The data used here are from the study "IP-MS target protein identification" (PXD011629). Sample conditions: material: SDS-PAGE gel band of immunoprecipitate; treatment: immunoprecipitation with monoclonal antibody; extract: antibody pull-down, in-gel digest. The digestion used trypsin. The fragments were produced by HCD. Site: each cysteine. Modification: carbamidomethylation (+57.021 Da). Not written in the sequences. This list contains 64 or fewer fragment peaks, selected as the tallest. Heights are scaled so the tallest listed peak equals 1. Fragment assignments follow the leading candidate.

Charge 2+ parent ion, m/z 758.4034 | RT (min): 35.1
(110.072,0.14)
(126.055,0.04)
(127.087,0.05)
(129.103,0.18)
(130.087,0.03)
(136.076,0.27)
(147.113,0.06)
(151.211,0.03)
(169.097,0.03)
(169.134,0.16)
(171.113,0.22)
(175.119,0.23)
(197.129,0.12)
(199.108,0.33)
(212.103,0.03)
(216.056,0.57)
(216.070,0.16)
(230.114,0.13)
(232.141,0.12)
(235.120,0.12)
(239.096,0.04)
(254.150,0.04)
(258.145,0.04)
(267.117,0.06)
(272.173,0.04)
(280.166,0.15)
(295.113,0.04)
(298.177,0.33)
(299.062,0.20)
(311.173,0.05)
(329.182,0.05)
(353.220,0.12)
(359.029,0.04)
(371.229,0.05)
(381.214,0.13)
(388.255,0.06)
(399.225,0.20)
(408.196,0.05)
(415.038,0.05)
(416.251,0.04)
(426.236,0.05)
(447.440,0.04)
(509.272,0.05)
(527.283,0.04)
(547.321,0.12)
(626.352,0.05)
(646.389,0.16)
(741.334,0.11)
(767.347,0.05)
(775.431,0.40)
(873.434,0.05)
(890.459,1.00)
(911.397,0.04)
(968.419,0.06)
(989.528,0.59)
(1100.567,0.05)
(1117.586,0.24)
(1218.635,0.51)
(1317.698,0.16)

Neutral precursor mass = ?
From (m/z − 1.00728) × 2 we get 1514.792 Da.

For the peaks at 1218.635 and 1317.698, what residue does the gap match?
Gap: 99.063 | Match: valine (V) | Residue mass: 99.068

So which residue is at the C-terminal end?
That is arginine (R).

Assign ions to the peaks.
ion	m/z
y(1) +R	175.12
y(5)	547.32
y(6) +V	646.39
y(7) +E	775.43
y(8) +N(+0.98)	890.46
y(9) +V	989.53
y(10) +Q	1117.59
y(11) +T	1218.64
y(12) +V	1317.70
b(2) +TP	199.11
b(3) +V	298.18
b(4) +T	399.23
b(5) +Q	527.28
b(6) +V	626.35
y(8)-NH3	873.43
y(10)-NH3	1100.57
b(3)-H2O	280.17
b(4)-H2O	381.21
b(5)-H2O	509.27
a(2)	171.11
a(4)	371.23
internal PV-CO	169.13
internal PV	197.13
internal TQ-H2O	212.10
internal TQ	230.11
internal VTG	258.15
internal VTQ-H2O	311.17
internal VTQ	329.18
internal PVTQ	426.24

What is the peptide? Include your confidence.
TPVTQVN(+0.98)EVTGTLR (confidence 99%)

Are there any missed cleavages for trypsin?
None.

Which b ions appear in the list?
b2, b3, b4, b5 and b6.

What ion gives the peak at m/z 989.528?
m/z 989.528, ion y(9), the last 9 residues (VNEVTGTLR), charge 1+.